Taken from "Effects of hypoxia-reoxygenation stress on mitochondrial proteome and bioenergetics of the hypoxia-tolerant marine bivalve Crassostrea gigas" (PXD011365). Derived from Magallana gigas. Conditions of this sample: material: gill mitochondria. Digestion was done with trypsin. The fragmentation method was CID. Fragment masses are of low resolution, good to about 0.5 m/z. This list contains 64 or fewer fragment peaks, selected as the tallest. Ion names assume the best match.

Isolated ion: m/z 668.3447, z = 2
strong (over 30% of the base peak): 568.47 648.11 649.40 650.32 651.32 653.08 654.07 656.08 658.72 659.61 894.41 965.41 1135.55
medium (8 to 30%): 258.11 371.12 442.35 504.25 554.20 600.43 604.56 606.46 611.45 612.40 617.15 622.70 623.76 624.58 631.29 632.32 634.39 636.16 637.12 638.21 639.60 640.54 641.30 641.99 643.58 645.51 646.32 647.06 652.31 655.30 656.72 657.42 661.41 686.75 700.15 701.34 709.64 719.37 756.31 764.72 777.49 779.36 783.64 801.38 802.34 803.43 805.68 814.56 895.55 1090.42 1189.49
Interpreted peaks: {"504.25": "y4", "779.36": "y6 +QF", "894.41": "y7 +D", "965.41": "y8 +A", "1135.55": "y10 +GL", "568.47": "y10++", "258.11": "b3 +SLG", "371.12": "b4 +L", "442.35": "b5 +A", "1090.42": "b10", "1189.49": "b11 +V", "895.55": "y7 M+1"}
Rank 1: SLGLADQFEEVK
Conf.: confident, 99%
Precursor error: +2.3 ppm
Intensity explained: 22%
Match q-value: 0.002
Order not shown by the fragments: S1-L2, Q7-F8